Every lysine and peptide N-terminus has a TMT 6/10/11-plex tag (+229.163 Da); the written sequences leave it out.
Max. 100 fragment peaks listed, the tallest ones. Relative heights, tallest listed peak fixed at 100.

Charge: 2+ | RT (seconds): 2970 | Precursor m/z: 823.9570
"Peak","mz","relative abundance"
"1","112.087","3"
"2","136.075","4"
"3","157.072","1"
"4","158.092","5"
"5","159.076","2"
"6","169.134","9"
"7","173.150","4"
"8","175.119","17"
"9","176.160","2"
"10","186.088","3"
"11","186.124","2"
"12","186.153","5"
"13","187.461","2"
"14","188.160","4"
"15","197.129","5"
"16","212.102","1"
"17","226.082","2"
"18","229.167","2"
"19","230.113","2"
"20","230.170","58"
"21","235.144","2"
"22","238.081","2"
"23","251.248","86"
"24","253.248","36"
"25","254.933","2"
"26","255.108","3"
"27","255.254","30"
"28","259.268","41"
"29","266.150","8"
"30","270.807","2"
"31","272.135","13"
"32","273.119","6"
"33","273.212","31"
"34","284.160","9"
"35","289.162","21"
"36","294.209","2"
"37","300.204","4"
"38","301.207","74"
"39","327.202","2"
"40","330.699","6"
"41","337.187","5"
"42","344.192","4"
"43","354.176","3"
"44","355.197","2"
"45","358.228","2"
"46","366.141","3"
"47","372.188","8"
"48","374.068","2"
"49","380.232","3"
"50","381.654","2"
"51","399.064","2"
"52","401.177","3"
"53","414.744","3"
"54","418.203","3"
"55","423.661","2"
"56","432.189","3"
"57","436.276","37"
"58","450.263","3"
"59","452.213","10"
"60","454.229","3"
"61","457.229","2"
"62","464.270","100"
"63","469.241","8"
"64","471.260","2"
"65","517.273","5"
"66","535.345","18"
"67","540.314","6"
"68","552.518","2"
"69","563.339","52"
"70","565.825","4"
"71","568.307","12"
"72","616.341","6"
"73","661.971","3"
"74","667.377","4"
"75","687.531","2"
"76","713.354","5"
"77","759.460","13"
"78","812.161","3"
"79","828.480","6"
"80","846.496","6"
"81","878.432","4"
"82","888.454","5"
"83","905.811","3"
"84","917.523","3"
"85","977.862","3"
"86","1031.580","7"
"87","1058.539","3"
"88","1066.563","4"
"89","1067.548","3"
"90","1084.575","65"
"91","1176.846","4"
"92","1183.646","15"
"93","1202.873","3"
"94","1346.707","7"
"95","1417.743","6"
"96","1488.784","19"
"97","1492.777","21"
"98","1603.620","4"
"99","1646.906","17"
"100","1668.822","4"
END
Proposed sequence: AYVPVSANVVENR
Certainty: 0.99
Formula: C70[13C]4H120N19[15N]O22
Mass error: +0.2 ppm
Bonds covered: 11 of 12
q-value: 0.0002
Measured neutral mass: 1645.899 Da
Annotation: imm R-NH3 (112.087); imm Y (136.075); y1-NH3 (158.092); internal-SA (159.076); internal-VP-CO (169.134); y1 (175.119); internal-AN (186.088); internal-VP (197.129); tag ion (230.170); internal-SAN-H2O (255.108); internal-PVS-H2O (266.150); y2-NH3 (272.135); internal-SAN (273.119); a1 (273.212); internal-PVS (284.160); y2 (289.162); b1 (301.207); internal-PVSA (355.197); internal-VSAN (372.188); y3-NH3 (401.177); y3 (418.203); a2 (436.276); b2 (464.270); internal-PVSAN (469.241); y4 (517.273); a3 (535.345); b3 (563.339); internal-PVSANV (568.307); y5 (616.341); y6-NH3 (713.354); b5 (759.460); b6-H2O (828.480); b6 (846.496); y8 (888.454); b7 (917.523); b8 (1031.580); y10-H2O (1066.563); y10-NH3 (1067.548); y10 (1084.575); y11 (1183.646); y12 (1346.707); p (1646.906)

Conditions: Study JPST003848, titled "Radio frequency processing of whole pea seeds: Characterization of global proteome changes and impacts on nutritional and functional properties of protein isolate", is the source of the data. The biological material was derived from Lathyrus oleraceus subsp. oleraceus. Recorded for this sample: material: seed protein isolate. The enzyme used for digestion was trypsin. Recorded on Q Exactive.